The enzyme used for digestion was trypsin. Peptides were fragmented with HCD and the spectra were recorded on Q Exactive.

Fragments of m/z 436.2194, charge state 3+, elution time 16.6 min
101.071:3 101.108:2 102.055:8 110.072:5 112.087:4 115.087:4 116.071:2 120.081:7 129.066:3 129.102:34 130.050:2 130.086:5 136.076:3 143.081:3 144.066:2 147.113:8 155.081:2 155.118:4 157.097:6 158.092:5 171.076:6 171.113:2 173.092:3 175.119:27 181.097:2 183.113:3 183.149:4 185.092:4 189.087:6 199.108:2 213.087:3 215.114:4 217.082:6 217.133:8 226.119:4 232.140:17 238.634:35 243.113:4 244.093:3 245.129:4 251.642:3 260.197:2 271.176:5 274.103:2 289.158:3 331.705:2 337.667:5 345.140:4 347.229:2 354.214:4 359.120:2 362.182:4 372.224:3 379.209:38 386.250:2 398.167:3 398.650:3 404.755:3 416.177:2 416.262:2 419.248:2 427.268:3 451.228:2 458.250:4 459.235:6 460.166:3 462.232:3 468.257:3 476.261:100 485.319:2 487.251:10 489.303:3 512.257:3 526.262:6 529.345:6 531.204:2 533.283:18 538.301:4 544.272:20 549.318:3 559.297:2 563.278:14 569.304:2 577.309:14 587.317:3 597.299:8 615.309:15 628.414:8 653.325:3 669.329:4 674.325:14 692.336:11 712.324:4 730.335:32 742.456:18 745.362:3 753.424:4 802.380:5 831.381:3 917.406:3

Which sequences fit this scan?
KAATDGADTPFGR
Probability: 99%

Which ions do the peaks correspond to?
175.119 (y1+), 232.140 (y2+), 379.209 (y3+), 476.261 (y4+), 238.634 (y4++), 577.309 (y5+), 289.158 (y5++), 692.336 (y6+), 271.176 (b3+), 372.224 (b4+), 487.251 (b5+), 544.272 (b6+), 615.309 (b7+), 730.335 (b8+), 831.381 (b9+), 158.092 (y1-NH3+), 215.114 (y2-NH3+), 362.182 (y3-NH3+), 458.250 (y4-H2O+), 459.235 (y4-NH3+), 559.297 (y5-H2O+), 674.325 (y6-H2O+), 337.667 (y6-H2O++), 745.362 (y7-H2O+), 802.380 (y8-H2O+), 917.406 (y9-H2O+), 183.113 (b2-NH3+), 354.214 (b4-H2O+), 526.262 (b6-H2O+), 597.299 (b7-H2O+), 712.324 (b8-H2O+), 101.108 (a1+), 587.317 (a7+), 101.071 (int. GA-CO), 115.087 (int. AA-CO), 129.066 (int. GA), 143.081 (int. AA), 155.081 (int. AT-H2O), 171.113 (int. TP-CO), 173.092 (int. AT), 181.097 (int. TP-H2O), 189.087 (int. TD-CO), 199.108 (int. TP), 217.082 (int. TD), 217.133 (int. PF-CO), 244.093 (int. DGA), 245.129 (int. PF), 274.103 (int. TDG), 345.140 (int. ATDG), 359.120 (int. DGAD), 112.087 (immonium R-NH3), 120.081 (immonium F)

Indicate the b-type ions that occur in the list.
b3, b4, b5, b6, b7, b8 and b9.

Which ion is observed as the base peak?
For m/z 476.261, the assignment is y4+: the last 4 residues (PFGR), charge 1+.

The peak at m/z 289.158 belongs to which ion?
The annotation at m/z 289.158 is y5++, which stands for the last 5 residues (TPFGR), charge 2+.